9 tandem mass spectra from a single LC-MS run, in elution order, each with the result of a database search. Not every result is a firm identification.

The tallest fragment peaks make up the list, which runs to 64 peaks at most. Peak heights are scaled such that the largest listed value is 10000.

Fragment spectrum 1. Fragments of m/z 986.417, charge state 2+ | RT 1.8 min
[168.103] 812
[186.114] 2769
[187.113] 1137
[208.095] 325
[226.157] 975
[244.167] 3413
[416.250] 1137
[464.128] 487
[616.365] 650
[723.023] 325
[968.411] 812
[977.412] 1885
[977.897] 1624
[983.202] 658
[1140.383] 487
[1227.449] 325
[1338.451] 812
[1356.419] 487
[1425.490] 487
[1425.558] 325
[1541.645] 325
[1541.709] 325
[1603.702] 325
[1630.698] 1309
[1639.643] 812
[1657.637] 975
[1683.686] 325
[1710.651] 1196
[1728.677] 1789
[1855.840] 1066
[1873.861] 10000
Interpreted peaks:
244.17: y2
416.25: y4
616.37: y6
1140.38: b10
1227.45: b11
1657.64: b15
1728.68: b16
226.16: y2-18
1338.45: b12-18
1425.49: b13-18
1639.64: b15-18
1630.70: b16-98
1710.65: b16-18
977.41: prec-18^2
977.90: prec-17^2
Peptide candidates:
1. [Acetyl]-ASENNGS[Phospho]RSDSESITAPK [outside chance]
2. [Acetyl]-ASENNGSRS[Phospho]DSESITAPK [outside chance]
3. [Acetyl]-AS[Phospho]ENNGSRSDSESITAPK [outside chance]
4. [Acetyl]-ASENNGSRSDS[Phospho]ESITAPK [outside chance]

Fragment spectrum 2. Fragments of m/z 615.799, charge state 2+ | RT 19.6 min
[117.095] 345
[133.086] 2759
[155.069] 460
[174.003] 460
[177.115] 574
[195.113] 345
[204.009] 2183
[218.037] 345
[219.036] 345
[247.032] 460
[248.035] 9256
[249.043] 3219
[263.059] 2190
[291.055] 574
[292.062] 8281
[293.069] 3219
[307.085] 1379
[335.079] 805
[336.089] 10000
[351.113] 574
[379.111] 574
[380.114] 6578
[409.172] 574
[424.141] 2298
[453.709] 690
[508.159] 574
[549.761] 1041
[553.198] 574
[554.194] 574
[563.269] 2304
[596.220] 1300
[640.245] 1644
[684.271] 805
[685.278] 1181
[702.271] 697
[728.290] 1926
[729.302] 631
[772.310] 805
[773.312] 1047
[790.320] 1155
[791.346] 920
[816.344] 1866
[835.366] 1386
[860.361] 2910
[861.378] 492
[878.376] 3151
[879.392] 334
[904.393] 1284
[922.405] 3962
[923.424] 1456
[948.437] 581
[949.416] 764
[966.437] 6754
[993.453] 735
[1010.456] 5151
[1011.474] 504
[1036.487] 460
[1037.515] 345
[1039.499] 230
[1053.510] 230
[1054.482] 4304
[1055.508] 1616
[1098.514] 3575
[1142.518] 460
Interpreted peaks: none
Peptide candidates: no confident match

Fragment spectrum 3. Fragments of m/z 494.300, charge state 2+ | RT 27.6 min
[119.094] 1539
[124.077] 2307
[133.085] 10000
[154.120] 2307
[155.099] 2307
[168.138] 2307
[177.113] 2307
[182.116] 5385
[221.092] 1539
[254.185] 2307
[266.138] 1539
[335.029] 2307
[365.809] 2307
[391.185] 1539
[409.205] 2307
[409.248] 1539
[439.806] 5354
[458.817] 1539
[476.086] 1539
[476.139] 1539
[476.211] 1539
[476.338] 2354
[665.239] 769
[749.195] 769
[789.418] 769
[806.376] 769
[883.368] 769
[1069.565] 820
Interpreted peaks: none
Peptide candidates: no peptide assigned

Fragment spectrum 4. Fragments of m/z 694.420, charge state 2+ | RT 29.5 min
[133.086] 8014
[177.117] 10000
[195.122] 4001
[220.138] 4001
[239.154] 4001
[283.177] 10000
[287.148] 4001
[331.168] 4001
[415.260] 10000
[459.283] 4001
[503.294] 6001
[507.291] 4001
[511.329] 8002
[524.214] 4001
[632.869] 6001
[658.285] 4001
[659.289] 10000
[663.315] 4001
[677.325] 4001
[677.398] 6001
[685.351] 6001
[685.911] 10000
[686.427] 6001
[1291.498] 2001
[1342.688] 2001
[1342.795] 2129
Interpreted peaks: none
Peptide candidates: unassigned

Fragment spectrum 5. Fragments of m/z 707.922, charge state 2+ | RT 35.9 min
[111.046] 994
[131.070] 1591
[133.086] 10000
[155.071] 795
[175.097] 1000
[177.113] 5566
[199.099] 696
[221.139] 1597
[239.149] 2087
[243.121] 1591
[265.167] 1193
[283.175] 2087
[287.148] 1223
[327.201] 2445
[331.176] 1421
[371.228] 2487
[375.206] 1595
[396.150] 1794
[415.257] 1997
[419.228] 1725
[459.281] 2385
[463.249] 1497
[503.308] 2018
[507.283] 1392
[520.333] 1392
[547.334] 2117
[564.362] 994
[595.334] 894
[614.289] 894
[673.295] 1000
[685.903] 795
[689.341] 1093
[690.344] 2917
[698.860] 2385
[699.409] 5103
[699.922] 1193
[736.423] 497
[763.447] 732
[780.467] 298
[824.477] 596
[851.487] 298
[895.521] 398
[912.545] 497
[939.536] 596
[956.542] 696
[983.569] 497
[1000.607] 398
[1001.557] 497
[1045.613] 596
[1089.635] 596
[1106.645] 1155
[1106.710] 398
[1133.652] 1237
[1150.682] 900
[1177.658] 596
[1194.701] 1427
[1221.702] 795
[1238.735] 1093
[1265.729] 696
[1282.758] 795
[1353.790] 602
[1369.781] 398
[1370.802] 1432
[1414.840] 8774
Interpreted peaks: none
Peptide candidates: not identified

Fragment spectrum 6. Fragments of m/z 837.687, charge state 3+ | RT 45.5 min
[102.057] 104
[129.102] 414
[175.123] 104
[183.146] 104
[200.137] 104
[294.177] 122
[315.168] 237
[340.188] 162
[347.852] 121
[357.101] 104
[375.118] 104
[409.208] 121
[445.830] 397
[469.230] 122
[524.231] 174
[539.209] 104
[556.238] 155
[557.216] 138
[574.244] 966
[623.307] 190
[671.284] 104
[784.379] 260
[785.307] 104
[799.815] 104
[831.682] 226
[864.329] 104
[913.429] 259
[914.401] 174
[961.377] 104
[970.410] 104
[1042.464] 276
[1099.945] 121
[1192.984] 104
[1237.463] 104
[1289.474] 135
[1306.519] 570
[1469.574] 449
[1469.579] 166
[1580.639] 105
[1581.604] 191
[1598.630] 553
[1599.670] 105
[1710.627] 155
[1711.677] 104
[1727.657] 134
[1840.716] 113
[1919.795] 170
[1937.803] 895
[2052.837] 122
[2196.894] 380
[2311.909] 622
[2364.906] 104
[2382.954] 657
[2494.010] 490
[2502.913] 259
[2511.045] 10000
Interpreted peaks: none
Peptide candidates: no confident match

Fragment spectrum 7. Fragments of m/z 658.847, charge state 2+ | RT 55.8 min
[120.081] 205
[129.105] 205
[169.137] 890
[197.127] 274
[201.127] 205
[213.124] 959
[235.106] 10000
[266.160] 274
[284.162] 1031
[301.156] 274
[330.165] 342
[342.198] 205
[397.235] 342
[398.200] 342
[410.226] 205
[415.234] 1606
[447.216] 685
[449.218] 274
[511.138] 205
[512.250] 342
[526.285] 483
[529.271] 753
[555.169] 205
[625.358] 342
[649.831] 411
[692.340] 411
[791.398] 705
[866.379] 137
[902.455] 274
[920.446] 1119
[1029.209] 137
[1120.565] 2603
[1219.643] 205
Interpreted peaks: none
Peptide candidates: unassigned

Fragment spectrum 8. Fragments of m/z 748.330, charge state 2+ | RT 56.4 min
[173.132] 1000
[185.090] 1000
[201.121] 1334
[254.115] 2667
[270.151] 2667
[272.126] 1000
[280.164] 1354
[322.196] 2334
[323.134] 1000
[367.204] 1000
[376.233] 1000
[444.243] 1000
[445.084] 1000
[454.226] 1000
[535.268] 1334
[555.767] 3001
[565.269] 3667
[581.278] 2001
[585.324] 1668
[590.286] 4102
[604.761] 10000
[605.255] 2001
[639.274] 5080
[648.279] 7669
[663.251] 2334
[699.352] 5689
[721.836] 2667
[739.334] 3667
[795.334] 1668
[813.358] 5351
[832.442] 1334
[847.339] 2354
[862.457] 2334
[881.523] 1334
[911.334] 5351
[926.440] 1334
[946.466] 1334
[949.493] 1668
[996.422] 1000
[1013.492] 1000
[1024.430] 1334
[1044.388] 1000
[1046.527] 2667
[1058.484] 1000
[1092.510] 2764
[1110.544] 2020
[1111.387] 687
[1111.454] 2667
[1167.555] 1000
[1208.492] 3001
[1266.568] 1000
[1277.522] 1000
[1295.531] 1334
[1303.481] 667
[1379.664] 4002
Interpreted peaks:
663.25: y5
911.33: y7
1024.43: y8
1111.45: y9
1208.49: y10
604.76: y10^2
1295.53: y11
648.28: y11^2
201.12: b2
585.32: b6
565.27: y5-98
813.36: y7-98
847.34: y7-64
926.44: y8-98
1013.49: y9-98
1110.54: y10-98
555.77: y10-98^2
1277.52: y11-18
639.27: y11-18^2
367.20: b4-18
454.23: b5-18
699.35: prec-98^2
739.33: prec-18^2
185.09: int SP
254.12: int SSP-18
272.13: int SSP
Peptide candidates:
1. ISSPSLTM[Oxidation]SSS[Phospho]FR [uncertain]
2. ISSPSLTM[Oxidation]SS[Phospho]SFR [outside chance]
3. ISSPSLTM[Oxidation]S[Phospho]SSFR [outside chance]

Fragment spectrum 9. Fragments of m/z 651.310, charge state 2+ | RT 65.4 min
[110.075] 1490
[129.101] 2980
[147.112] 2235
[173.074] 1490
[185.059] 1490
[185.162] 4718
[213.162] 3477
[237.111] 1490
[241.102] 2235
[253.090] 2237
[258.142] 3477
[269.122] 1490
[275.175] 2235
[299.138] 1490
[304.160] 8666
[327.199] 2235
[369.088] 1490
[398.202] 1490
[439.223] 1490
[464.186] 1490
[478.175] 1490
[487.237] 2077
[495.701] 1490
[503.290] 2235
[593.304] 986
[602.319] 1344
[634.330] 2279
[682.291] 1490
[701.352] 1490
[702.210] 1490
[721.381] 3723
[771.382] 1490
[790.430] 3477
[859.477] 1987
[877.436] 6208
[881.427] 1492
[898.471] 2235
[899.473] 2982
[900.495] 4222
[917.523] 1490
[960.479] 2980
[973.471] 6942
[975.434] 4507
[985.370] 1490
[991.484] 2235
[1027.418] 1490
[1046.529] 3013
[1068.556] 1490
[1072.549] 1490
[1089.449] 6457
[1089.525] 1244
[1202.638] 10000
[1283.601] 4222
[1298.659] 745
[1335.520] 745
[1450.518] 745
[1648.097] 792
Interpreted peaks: none
Peptide candidates: unknown

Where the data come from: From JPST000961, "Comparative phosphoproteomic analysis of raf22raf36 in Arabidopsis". Species of origin: Arabidopsis thaliana. Protease for the digest: trypsin. Mass spectrometer used: TripleTOF 5600.